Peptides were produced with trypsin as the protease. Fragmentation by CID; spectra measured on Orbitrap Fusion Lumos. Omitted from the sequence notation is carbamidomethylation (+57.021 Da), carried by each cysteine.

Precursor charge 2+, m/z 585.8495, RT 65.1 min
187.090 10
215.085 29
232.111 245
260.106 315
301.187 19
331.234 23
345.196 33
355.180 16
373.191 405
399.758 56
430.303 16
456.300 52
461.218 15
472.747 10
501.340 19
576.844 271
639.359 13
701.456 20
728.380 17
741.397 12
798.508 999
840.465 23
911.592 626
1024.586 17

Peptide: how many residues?
A total of 11 residues.

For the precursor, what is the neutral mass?
The calculation (m/z − 1.00728) × 2 returns 1169.684 Da.

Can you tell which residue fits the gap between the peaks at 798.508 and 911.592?
The residue matching the gap of 113.084 is leucine or isoleucine (L/I), residue mass 113.084.

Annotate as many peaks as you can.
y3 331.234
y4 430.303
y5 501.340
y7 701.456
y8 798.508
y8^2 399.758
y9 911.592
y9^2 456.300
b2 260.106
b3 373.191
b7 741.397
b8 840.465
b10 1024.586
b3-H2O 355.180
a2 232.111
a3 345.196
parent-H2O^2 576.844

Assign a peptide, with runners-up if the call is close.
  CVLPSLAVALK, 0.99